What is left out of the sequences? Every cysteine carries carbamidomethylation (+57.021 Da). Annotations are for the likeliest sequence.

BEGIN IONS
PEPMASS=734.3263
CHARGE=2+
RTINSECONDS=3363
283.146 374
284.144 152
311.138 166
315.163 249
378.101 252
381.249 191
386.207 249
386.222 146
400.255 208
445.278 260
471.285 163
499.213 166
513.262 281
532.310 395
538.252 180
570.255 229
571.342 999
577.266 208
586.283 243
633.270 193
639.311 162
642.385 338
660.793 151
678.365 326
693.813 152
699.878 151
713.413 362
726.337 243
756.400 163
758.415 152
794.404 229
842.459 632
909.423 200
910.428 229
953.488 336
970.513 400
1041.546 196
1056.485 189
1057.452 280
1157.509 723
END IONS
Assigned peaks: 445.278 (y4); 532.310 (y5 +S); 794.404 (y7 +DF); 909.423 (y8 +D); 1157.509 (y10 +TM(+15.99)); 660.793 (y11++ +Y); 311.138 (b2 +FY); 315.163 (y3-NH3); 570.255 (y10-H2O++); 283.146 (a2); 386.207 (int(SLNA)); 910.428 (y8 iso1)
Leading candidate: FYTM(+15.99)DDFSLNAK 99%
Modifications: oxidation on M4
Elemental formula: C66H94N14O22S
Monoisotopic mass: 1466.6388 Da
Explained intensity: 32%
Backbone bonds with an ion: 6 of 11
Order taken from the database: T3-M4, D6-F7, L9-K12

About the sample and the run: The enzyme used for digestion was trypsin. Measured on timsTOF Pro.